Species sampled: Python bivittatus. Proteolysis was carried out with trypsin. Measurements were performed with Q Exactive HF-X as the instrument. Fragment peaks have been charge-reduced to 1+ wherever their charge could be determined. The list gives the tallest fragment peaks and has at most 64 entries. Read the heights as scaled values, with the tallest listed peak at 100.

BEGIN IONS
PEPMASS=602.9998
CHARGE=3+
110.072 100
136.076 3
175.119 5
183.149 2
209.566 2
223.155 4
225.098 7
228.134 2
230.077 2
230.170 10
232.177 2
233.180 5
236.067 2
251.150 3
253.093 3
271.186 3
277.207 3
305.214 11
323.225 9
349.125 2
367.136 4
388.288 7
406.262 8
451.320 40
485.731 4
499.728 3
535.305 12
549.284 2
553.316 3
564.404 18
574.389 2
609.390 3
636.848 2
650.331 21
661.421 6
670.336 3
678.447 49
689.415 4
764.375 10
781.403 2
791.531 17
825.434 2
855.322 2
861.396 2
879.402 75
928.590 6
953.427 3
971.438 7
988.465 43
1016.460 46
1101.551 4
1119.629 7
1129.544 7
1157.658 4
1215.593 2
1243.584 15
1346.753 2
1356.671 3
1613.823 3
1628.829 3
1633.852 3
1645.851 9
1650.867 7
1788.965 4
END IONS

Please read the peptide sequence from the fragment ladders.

Precursor m/z 602.9998 at 3+ works out to 1805.978 Da neutral mass.

Start at 19.018 (water plus a proton) and follow the y series from the C-terminus:
y1 451.320: +432.302 = K(+304.21)
y2 564.404: +113.084 = L/I
y3 678.447: +114.043 = N
y4 791.531: +113.084 = L/I
y5 928.590: +137.059 = H
y7 1157.658: +229.068 = a gap that could be D + N
Whole peptide (MH+) minus the last y ion: 649.33 = unidentified residues

The b ions, taken from the N-terminus, build up from a proton (1.007):
b1 406.262: +405.255 = T with the terminal +304.21
b2 535.305: +129.043 = E
b3 650.331: +115.026 = maybe D
b4 764.375: +114.044 = N
b5 879.402: +115.027 = D
b6 1016.460: +137.058 = H
b7 1129.544: +113.084 = L/I
b8 1243.584: +114.040 = N
b9 1356.671: +113.087 = L/I
How far from the last b ion to MH+ minus water? 432.30 = K(+304.21)

These steps get as far as (tmtpro)-TE<115.026>NDHLNLK(tmtpro), leaving the gaps open. L stands for leucine or isoleucine, which have the same mass.

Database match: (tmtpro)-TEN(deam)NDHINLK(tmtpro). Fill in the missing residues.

N(deam) accounts for the 115.026 gap (calc. 115.027).
The peptide's calculated mass is 1805.977 Da.

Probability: 99%
Peak identities: 451.320 y1 +K(tmtpro), 564.404 y2 +L, 678.447 y3 +N, 791.531 y4 +I, 928.590 y5 +H, 1157.658 y7 +ND, 636.848 y8++ +N(deam), 406.262 b1 +(tmtpro)-T, 535.305 b2 +E, 650.331 b3 +N(deam), 764.375 b4 +N, 879.402 b5 +D, 1016.460 b6 +H, 1129.544 b7 +I, 1243.584 b8 +N, 1356.671 b9 +L, 661.421 y3-NH3, 861.396 b5-H2O, 499.728 b6-H2O++, 988.465 a6, 1101.551 a7, 1215.593 a8, 223.155 internal HI-CO, 225.098 internal DH-CO, 228.134 internal IN, 230.077 internal N(deam)N, 251.150 internal HI, 253.093 internal DH, 367.136 internal NDH, 110.072 imm H, 305.214 intact tag